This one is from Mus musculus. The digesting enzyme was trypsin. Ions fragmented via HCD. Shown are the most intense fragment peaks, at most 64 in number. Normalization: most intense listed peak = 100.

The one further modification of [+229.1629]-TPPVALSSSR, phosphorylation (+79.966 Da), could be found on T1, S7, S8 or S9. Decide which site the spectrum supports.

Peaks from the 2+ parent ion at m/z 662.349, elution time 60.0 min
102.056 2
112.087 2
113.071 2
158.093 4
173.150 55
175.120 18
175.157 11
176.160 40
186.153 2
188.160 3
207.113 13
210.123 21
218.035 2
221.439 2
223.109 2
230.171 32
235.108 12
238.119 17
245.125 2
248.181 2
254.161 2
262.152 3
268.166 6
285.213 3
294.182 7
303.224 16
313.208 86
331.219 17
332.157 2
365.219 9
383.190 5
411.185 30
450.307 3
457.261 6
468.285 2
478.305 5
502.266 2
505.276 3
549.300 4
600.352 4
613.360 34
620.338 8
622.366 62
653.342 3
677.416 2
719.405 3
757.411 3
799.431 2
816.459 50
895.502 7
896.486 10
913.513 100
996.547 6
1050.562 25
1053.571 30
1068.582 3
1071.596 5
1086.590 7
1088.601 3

Assigned site T1: [+229.1629]-T[+79.9663]PPVALSSSR. Checked against b1 at 411.185, y8 at 816.459 and y9 at 913.513: T1 fits, no fit for S7. b1 at 411.185, y8 at 816.459 and y9 at 913.513 will fit T1 but will not fit S8. Take b1 at 411.185, y8 at 816.459 and y9 at 913.513: this evidence fits T1 and not S9.

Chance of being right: 99%
Fragment matches:
imm R-NH3 112.087
y1-NH3 158.093
y1 175.120
cleaved tag 230.171
y2-NH3 245.125
y2 262.152
PVA internal 268.166
PPV internal 294.182
y3-NH3 332.157
PPVA internal 365.219
a1 383.190
b1 411.185
y9^2 457.261
PVALS internal 468.285
PPVAL internal 478.305
y5 549.300
precursor-H3PO4^2 613.360
y6 620.338
precursor-H2O^2 653.342
b5-H3PO4 677.416
y7 719.405
y8-NH3 799.431
y8 816.459
y9-H2O 895.502
y9-NH3 896.486
y9 913.513